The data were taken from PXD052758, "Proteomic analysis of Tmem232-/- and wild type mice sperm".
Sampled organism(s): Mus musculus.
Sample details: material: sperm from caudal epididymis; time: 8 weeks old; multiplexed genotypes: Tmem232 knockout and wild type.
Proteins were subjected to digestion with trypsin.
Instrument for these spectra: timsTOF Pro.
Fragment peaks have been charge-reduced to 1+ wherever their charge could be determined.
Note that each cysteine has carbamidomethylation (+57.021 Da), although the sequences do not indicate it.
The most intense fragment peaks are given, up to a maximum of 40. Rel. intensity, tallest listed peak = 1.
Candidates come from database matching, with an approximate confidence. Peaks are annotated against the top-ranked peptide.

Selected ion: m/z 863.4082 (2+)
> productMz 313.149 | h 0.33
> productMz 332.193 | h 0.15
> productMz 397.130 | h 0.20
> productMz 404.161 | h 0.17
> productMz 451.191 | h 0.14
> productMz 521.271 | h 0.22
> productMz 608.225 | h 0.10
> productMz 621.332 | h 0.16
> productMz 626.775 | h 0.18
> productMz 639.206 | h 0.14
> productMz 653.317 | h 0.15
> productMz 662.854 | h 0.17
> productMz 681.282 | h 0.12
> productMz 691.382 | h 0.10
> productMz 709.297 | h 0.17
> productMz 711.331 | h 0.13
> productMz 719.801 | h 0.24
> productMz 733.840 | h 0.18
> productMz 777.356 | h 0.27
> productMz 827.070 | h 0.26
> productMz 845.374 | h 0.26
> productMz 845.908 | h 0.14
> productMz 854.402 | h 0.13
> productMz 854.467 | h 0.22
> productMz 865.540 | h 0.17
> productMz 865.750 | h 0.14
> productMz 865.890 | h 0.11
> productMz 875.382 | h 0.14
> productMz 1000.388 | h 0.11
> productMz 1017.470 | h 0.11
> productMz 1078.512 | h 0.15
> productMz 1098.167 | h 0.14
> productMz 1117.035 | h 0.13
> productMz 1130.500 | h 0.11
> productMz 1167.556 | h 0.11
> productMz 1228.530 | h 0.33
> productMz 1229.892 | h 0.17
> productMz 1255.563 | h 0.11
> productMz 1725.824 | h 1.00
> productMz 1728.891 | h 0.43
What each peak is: 777.36 = y14²⁺, 404.16 = b4, 332.19 = y3, 653.32 = y12-NH3²⁺, 854.40 = p-H2O²⁺, 1000.39 = b10-NH3, 1130.50 = b11, 691.38 = y6-H2O
Interpretation: TAACPNSSEVLYTNAK (fairly confident)
Mods: only the fixed ones
Calculated monoisotopic mass: 1724.8039 Da
Mass error: -1.2 ppm
Share of listed intensity explained: 15%
Protein match: Nesprin-2 (Syne2, Q6ZWQ0)
Residues: 6145-6160
Observed mass: 1724.802 Da
Residues the ladder does not order: T1-A2, A3-C4, P5-L11, Y12-T13, N14-K16